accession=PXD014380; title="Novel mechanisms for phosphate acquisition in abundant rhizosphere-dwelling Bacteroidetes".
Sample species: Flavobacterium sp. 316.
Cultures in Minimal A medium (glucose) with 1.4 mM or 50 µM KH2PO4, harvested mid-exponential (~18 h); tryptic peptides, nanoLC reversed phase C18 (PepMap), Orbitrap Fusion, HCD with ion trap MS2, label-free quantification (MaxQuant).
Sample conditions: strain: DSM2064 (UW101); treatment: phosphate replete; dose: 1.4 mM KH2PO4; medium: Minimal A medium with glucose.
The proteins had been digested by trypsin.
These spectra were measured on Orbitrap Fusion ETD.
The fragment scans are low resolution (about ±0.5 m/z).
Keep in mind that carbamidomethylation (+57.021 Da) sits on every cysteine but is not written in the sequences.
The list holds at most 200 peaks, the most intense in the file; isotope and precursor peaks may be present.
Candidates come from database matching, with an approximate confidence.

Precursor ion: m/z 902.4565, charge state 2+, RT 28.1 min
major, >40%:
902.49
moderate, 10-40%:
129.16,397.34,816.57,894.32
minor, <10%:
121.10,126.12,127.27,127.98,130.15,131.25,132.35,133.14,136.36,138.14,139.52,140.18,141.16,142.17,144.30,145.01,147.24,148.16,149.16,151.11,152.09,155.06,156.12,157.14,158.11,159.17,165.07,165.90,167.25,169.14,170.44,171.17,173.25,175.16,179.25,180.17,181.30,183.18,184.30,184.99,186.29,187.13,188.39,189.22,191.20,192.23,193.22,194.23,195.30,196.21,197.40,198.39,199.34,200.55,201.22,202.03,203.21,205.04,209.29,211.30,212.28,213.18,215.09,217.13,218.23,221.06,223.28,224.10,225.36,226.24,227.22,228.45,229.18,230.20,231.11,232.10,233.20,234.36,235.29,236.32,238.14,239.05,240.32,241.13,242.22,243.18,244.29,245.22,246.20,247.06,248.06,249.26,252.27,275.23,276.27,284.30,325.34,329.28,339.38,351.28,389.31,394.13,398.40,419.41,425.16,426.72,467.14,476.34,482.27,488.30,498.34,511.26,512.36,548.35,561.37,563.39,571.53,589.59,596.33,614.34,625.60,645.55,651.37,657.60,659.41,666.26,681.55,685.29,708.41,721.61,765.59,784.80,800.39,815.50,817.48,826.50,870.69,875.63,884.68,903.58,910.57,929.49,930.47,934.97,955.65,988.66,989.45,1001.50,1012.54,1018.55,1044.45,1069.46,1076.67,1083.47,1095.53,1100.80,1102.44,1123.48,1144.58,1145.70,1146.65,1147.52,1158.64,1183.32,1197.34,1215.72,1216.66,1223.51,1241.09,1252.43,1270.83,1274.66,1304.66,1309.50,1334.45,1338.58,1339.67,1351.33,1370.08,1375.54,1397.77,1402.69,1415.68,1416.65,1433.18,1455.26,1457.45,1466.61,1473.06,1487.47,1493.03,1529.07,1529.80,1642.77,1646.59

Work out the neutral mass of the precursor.
A neutral mass of 1802.898 Da follows from (m/z − 1.00728) × 2.

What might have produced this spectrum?
M[+15.9949]KISIGNDHAGPEYKK (99%)

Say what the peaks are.
129.16 y1-18; 147.24 y1; 275.23 y2; 276.27 b2; 389.31 b3; 476.34 b4; 561.37 a5; 589.59 b5; 708.41 y13(2+); 721.61 y6; 875.63 b8; 894.32 precursor-17(2+); 929.49 y8; 930.47 y8+i; 1012.54 b9; 1044.45 y9; 1083.47 b10; 1158.64 y10; 1215.72 y11; 1397.77 y13-18; 1415.68 y13; 1416.65 y13+i; 1529.80 b14

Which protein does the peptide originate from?
Ribose 5-phosphate isomerase B (SAMN02927916_0892, A0ABY0LB64, Flavobacterium anhuiense), residues 1 to 16; the same sequence is also encoded elsewhere (other genes: 1).

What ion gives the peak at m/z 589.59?
The peak at m/z 589.59 is b5: the first 5 residues (MKISI), charge 1+.

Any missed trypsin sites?
The peptide has 2, after K2 and K15.

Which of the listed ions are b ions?
b2, b3, b4, b5, b8, b9, b10 and b14.